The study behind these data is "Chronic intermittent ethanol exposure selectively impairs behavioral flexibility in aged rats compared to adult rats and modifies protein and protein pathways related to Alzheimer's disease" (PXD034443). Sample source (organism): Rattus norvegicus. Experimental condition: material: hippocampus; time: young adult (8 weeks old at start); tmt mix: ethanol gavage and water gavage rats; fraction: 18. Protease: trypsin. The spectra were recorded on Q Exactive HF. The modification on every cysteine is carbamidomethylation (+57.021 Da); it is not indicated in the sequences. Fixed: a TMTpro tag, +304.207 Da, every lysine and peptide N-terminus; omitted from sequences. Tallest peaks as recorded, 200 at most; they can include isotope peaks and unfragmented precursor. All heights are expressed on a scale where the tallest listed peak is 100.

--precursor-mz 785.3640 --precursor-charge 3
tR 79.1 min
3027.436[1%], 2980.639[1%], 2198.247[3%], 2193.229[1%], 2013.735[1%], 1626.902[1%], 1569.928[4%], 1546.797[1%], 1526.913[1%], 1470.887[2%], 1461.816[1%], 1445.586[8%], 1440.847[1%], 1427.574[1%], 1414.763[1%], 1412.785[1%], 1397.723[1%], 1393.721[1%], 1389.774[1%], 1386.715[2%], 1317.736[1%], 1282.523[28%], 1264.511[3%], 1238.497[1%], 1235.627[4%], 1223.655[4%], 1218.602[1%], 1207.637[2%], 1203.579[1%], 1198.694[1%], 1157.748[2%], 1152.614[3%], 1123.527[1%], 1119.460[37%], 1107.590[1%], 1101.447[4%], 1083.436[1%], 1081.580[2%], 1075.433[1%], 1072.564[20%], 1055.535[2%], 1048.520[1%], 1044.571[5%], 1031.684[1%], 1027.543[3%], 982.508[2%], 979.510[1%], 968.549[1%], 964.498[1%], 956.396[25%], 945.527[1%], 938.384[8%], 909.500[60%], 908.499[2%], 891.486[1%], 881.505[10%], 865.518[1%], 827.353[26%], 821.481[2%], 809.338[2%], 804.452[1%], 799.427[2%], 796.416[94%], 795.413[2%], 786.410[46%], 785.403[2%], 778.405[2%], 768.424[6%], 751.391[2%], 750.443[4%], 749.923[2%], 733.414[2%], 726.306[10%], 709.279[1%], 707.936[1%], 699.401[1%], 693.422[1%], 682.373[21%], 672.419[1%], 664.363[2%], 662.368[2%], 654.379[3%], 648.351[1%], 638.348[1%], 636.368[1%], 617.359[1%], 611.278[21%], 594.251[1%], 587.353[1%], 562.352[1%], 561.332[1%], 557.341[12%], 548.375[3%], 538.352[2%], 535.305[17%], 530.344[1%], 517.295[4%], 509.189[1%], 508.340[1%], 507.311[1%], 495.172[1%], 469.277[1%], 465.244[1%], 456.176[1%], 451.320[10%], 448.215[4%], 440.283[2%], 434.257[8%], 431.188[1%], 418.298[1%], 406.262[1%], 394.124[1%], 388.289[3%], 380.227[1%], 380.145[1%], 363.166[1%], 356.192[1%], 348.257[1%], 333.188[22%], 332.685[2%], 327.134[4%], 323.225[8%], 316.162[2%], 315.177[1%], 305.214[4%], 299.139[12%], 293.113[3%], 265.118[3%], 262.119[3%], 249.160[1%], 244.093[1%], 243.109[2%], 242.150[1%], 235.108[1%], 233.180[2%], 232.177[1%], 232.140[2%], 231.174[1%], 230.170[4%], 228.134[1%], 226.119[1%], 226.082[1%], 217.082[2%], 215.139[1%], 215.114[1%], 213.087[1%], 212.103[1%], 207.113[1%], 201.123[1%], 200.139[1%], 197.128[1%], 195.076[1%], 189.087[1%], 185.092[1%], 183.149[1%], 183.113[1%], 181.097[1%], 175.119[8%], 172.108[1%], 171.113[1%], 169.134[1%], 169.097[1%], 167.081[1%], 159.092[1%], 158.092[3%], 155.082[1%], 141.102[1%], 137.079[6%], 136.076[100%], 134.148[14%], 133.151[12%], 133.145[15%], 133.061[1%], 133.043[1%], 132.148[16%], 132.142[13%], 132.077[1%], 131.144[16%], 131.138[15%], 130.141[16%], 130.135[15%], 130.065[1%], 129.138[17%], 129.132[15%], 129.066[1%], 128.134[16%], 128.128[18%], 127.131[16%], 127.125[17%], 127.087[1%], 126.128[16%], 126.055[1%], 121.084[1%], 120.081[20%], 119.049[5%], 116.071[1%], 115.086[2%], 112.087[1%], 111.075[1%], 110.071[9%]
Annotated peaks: 112.087 R-NH3 immonium; 120.081 F immonium; 121.084 F immonium 13C; 126.128 tag reporter; 127.125 tag reporter; 127.131 tag reporter; 128.128 tag reporter; 128.134 tag reporter; 129.132 tag reporter; 129.138 tag reporter; 130.135 tag reporter; 130.141 tag reporter; 131.138 tag reporter; 131.144 tag reporter; 132.142 tag reporter; 132.148 tag reporter; 133.145 tag reporter; 133.151 tag reporter; 134.148 tag reporter; 136.076 Y immonium; 137.079 Y immonium 13C; 158.092 y1-NH3; 175.119 y1; 189.087 internal-TD-CO; 200.139 internal-NL-CO; 215.114 y2-NH3; 217.082 internal-TD; 228.134 internal-NL; 232.140 y2; 262.119 internal-FN; 265.118 internal-YE-CO; 293.113 internal-YE; 299.139 internal-YY-CO; 305.214 cleaved tag; 315.177 y3-H2O; 316.162 y3-NH3; 327.134 internal-YY; 333.188 y3; 363.166 internal-TFN; 380.145 internal-TDY; 394.124 internal-DYD; 406.262 a1; 431.188 y4-NH3; 434.257 b1; 448.215 y4; 456.176 internal-YYE; 495.172 internal-TDYD; 507.311 a2; 509.189 internal-YETD; 517.295 b2-H2O; 535.305 b2; 594.251 y5-NH3; 611.278 y5; 654.379 a3; 664.363 b3-H2O; 682.373 b3; 709.279 y6-NH3; 726.306 y6; 768.424 a4; 778.405 b4-H2O; 796.416 b4; 809.338 y7-H2O; 827.353 y7; 881.505 a5; 891.486 b5-H2O; 909.500 b5; 938.384 y8-H2O; 956.396 y8; 1044.571 a6; 1055.535 b6-NH3; 1072.564 b6; 1101.447 y9-H2O; 1119.460 y9; 1207.637 a7; 1218.602 b7-NH3; 1235.627 b7; 1264.511 y10-H2O; 1282.523 y10; 1427.574 y11-H2O; 1445.586 y11
Top hit: ETFNLYYYETDYDTGR, very high
PTMs: only the fixed ones
Formula: C101[13C]7H149N21[15N]2O36
Monoisotopic mass: 2353.0711 Da
Cleavages seen: 15 of 15
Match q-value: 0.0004
Species: Rattus norvegicus
Precursor neutral mass: 2353.070 Da
Residues the ladder does not order: none